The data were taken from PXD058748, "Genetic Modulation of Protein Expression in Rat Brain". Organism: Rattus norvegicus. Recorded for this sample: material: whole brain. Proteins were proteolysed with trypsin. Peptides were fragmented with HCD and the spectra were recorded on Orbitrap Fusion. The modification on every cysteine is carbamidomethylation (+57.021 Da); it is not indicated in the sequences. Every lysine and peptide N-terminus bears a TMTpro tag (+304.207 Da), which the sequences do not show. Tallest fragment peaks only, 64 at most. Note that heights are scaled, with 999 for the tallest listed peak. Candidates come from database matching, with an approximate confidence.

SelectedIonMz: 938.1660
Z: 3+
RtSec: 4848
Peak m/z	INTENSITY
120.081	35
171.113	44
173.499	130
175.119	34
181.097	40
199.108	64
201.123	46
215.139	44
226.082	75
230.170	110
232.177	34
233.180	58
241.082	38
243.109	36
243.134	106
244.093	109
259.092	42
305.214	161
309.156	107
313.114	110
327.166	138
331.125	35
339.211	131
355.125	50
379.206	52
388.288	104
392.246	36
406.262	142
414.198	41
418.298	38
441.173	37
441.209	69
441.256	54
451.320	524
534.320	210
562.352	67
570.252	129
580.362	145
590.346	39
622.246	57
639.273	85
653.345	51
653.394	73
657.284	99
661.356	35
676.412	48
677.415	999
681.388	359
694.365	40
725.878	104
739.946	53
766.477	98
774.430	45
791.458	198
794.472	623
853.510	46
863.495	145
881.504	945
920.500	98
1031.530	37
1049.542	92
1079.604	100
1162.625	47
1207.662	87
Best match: TQFLSPTQNESLLEENPEK
How sure: very strong, 99%
Mods: only the fixed ones
Chemical formula: C111[13C]14H200N26[15N]4O42
Precursor error: -0.9 ppm
Bonds covered: 14 of 18
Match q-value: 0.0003
Precursor neutral mass: 2811.476 Da
Residues whose order the peaks leave open: P6-T7, N9-L12
Peak identities: 677.415 y3, 881.504 b5, 794.472 b4, 451.320 y1, 681.388 b3, 534.320 b2, 791.458 y4, 305.214 cleaved tag, 863.495 b5-H2O, 580.362 y2, 406.262 b1, 327.166 int. PTQ, 339.211 y3++, 570.252 int. PTQNE, 313.114 int. NES-H2O, 244.093 int. NE, 309.156 int. PTQ-H2O, 243.134 int. LE, 1079.604 b7, 657.284 int. PTQNES, 920.500 y5, 766.477 a4, 1049.542 y6, 1207.662 b8, 226.082 int. NE-H2O, 653.394 a3, 441.209 int. PTQN, 562.352 y2-H2O, 199.108 int. PT, 1162.625 y7, 853.510 a5, 201.123 int. LS, 774.430 y4-NH3, 171.113 int. PT-CO, 215.139 int. LE-CO, 259.092 int. EE, 414.198 int. SPTQ, 181.097 int. PT-H2O, 241.082 int. EE-H2O, 1031.530 y6-H2O, 243.109 int. QN, 120.081 immonium F, 331.125 int. NES